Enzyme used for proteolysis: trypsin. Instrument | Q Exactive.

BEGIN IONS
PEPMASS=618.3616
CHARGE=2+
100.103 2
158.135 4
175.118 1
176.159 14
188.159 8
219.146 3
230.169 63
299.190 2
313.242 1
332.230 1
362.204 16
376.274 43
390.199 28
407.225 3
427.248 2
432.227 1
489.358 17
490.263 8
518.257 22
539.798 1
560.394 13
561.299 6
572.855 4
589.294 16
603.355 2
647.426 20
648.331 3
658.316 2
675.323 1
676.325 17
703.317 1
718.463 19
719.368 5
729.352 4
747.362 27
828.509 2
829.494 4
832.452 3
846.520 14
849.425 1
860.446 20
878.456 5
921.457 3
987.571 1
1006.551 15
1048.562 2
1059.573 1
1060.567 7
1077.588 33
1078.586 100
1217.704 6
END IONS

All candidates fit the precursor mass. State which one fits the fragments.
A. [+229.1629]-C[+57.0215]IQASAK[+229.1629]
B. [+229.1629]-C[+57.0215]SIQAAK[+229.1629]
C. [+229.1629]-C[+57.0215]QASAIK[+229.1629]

C, [+229.1629]-C[+57.0215]QASAIK[+229.1629]. Matched b and y ion counts: 4 for A, 4 for B and 12 for C.

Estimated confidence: firm, 99%
Marked peaks:
| m/z | ion |
|---|---|
| 230.17 | cleaved tag |
| 376.27 | y1 |
| 390.20 | b1 |
| 747.36 | b5 |
| 518.26 | b2 |
| 647.43 | y4 |
| 860.45 | b6 |
| 718.46 | y5 |
| 676.33 | b4 |
| 489.36 | y2 |
| 589.29 | b3 |
| 362.20 | a1 |
| 846.52 | y6 |
| 560.39 | y3 |
| 490.26 | a2 |
| 561.30 | a3 |
| 719.37 | a5 |
| 829.49 | y6-NH3 |
| 729.35 | b5-H2O |
| 832.45 | a6 |
| 648.33 | a4 |
| 828.51 | y6-H2O |
| 658.32 | b4-H2O |